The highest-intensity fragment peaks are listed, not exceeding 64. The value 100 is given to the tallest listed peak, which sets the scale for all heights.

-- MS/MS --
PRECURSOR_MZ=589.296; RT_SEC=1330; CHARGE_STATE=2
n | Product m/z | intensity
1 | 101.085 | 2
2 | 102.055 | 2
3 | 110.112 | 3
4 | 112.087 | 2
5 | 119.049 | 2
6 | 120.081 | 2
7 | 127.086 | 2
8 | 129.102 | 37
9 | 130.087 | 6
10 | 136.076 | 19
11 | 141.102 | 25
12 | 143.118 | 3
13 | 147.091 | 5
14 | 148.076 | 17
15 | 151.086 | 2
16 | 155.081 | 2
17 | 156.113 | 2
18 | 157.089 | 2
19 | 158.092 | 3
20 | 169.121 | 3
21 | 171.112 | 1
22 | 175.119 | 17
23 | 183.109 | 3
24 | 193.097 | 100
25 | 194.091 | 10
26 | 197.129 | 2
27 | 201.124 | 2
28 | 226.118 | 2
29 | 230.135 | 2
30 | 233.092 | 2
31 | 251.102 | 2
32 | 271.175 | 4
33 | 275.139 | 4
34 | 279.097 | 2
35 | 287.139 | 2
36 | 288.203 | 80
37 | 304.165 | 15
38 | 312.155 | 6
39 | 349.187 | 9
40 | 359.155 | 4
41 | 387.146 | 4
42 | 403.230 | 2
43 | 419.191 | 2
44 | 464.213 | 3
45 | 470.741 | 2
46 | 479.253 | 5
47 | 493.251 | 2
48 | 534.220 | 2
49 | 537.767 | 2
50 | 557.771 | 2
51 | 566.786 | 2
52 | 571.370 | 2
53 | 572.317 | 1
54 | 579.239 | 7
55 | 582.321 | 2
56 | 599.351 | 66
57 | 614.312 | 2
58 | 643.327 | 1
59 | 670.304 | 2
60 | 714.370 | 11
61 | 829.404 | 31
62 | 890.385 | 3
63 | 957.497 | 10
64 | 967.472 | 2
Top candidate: [+57.0215]-YKDDPVDLR
Estimated probability: 0.90
Elemental formula: C51H80N14O18
Calculated monoisotopic mass: 1176.5775 Da
Intensity explained: 67%
Cleavages seen: 7 of 8
Organism: Homo sapiens
Neutral mass: 1176.577 Da
Residues whose order the peaks leave open: P5-V6
Explained peaks: imm R-NH3 (112.087) | imm Y (136.076) | y1-NH3 (158.092) | y1 (175.119) | a1 (193.097) | int PV (197.129) | y2-NH3 (271.175) | y2 (288.203) | int DPV (312.155) | b2 (349.187) | int KDD (359.155) | y3 (403.230) | b3 (464.213) | y8-NH3^2 (470.741) | y8^2 (479.253) | b4 (579.239) | y5-NH3 (582.321) | y5 (599.351) | y6 (714.370) | y7 (829.404) | b7 (890.385) | y8 (957.497)

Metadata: In terms of species, the sample is from Homo sapiens. RIPA/IP buffer lysis, anti-Flag M2 magnetic bead pull-down, 3xFlag peptide elution, reduction, alkylation, trypsin digestion, C18 desalting; LC-MS/MS on Q Exactive. Experimental condition: strain: U2OS; material: cells; genotype: stable expression of 3xFlag-tagged C3orf33; treatment: anti-Flag affinity purification; medium: DMEM high glucose with 10% FBS; extract: anti-Flag bead eluate (3xFlag peptide competition). The proteins had been digested by trypsin. Source instrument: Q Exactive.